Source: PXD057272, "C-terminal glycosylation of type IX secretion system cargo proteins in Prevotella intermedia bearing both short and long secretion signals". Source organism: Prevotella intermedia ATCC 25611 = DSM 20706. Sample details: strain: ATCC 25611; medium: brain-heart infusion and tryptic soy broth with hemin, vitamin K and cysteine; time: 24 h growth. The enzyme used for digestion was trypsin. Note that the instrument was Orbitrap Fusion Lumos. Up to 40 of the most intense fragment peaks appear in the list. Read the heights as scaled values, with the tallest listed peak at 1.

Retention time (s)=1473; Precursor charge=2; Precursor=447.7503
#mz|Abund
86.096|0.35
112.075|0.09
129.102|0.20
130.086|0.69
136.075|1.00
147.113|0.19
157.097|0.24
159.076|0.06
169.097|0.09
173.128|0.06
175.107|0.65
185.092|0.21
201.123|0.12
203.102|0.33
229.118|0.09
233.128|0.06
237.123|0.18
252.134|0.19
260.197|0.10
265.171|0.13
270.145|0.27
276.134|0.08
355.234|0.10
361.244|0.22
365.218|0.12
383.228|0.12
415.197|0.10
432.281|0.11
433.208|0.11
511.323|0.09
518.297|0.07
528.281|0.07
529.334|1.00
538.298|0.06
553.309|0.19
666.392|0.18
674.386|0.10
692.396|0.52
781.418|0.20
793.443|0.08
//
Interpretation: TTYPATIK
Probability: 0.99
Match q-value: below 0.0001
Order taken from the database: none
Fragment ions:
147.113 y1 +K
260.197 y2 +I
361.244 y3 +T
432.281 y4 +A
529.334 y5 +P
265.171 y5++
692.396 y6 +Y
793.443 y7 +T
203.102 b2 +TT
129.102 y1-H2O
130.086 y1-NH3
511.323 y5-H2O
674.386 y6-H2O
185.092 b2-H2O
175.107 a2
169.097 internal PA
252.134 internal PAT-H2O
270.145 internal PAT
383.228 internal PATI
433.208 internal TYPA
86.096 imm. L/I
136.075 imm. Y